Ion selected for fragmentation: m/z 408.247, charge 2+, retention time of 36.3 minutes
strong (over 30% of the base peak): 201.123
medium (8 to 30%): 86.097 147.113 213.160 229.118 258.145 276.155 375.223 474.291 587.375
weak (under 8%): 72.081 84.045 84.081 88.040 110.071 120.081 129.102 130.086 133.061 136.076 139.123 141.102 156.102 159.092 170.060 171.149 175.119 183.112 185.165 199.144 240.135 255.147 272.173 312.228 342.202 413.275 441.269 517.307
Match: DILVVEK
Estimated probability: 99%
Elemental formula: C37H66N8O12 | Intensity explained: 88% | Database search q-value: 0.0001 | Organism: Sordaria macrospora
Peak labels:
201.123,a2
587.375,y5
86.097,Imm-L/I
229.118,b2
375.223,y3
276.155,y2
474.291,y4
147.113,y1
213.160,int. LV
258.145,y2-H2O
72.081,Imm-V
185.165,int. LV-CO
129.102,y1-H2O
312.228,int. LVV
342.202,b3
84.081,Imm-K-NH3
441.269,b4
130.086,y1-NH3
88.040,a1
171.149,int. VV-CO
199.144,int. VV
413.275,a4
84.045,Imm-E-H2O

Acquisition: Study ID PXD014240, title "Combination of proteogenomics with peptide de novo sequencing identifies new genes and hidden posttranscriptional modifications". The biological source of the sample is Sordaria macrospora. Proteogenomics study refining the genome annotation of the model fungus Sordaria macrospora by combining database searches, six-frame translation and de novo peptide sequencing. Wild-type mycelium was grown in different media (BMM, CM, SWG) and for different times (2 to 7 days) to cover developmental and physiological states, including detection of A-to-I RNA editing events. Digestion: trypsin.